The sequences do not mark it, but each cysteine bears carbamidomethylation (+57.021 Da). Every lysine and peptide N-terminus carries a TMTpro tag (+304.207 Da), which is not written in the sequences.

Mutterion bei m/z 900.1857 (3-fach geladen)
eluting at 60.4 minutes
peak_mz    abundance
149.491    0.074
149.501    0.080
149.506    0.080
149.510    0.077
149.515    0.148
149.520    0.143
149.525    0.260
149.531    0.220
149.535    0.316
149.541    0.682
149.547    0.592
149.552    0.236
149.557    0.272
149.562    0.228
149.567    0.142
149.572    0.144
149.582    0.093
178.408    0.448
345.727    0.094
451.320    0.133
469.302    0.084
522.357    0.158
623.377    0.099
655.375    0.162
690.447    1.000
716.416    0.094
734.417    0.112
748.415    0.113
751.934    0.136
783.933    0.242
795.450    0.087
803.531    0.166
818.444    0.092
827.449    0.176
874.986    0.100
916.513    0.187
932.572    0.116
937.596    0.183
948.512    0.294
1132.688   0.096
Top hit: KAEPM[+15.9949]QWASLELPAAK
Est. probability: 99%
PTMs: oxidation on M5
Theoretical neutral mass: 2697.5345 Da
Cleavages seen: 10 of 15
From protein: Cysteine and histidine-rich domain-containing protein 1 (CHORDC1, Q9UHD1)
Position in protein: 306-321
Residues whose order the peaks leave open: K1-E3, P4-Q6, P13-A14
Fragment matches: 345.727 is y4²⁺ | 451.320 is y1 | 469.302 is b3²⁺ | 522.357 is y2 | 655.375 is b6²⁺ | 690.447 is y4 | 748.415 is b7²⁺ | 783.933 is b8²⁺ | 803.531 is y5 | 818.444 is b9-H2O²⁺ | 827.449 is b9²⁺ | 874.986 is b10-H2O²⁺ | 932.572 is y6 | 937.596 is b3 | 948.512 is b11²⁺ | 1132.688 is y8

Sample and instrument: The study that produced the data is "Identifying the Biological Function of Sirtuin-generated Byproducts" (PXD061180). Sampled organism(s): Homo sapiens. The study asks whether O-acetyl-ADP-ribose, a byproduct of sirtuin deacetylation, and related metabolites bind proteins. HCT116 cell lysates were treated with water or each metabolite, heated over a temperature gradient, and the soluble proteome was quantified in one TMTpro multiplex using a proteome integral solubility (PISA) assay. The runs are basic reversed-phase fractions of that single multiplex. The sample: strain: HCT116; material: cell lysate; extract: soluble fraction after 48-58 °C heat gradient; multiplexed treatments: water control, O-acetyl-ADP-ribose, ADP-ribose, nicotinamide, NAD, AMP (1 mM each). Proteins were digested with trypsin. Spectra from Orbitrap Fusion Lumos, fragmentation method HCD.